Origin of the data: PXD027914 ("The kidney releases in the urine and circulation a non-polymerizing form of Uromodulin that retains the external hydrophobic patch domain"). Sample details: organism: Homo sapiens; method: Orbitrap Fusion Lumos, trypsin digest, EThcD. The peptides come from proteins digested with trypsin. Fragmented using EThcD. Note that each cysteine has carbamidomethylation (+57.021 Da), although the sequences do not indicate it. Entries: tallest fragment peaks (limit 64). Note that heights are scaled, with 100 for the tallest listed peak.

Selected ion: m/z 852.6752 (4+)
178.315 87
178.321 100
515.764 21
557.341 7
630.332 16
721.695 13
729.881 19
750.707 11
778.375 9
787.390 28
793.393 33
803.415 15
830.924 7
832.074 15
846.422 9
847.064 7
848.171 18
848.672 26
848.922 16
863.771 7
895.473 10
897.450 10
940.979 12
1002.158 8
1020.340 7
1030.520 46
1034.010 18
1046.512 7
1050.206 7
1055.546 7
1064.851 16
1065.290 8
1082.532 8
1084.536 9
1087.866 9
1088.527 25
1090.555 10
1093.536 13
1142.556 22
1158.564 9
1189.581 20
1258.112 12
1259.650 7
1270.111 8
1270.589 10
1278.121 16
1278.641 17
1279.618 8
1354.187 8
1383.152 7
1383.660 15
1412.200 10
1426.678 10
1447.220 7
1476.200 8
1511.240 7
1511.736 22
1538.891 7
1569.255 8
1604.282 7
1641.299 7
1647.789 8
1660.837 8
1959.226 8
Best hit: AALNAVSNHLHNAQFFQADLSQPLTDAEWAK [secure]
Modified residues: none
Monoisotopic mass: 3406.6695 Da
Labelled peaks:
515.76: y9 2+
557.34: c6
630.33: c12 2+
721.70: b20 3+
729.88: c14 2+
750.71: b21 3+
793.39: b22 3+
803.42: c15 2+
848.17: parent-H2O 4+
895.47: c9
940.98: c17 2+
1002.16: b28 3+
1030.52: y9
1034.01: c19 2+
1087.87: b30 3+
1090.56: c20 2+
1093.54: c30 3+
1142.56: z10
1158.56: y10
1189.58: b22 2+
1259.65: c12
1383.15: z24 2+
1383.66: z24 2+ isotope
1426.68: z25 2+
1476.20: z26 2+
1511.24: c28 2+
1511.74: z27 2+
1604.28: c29 2+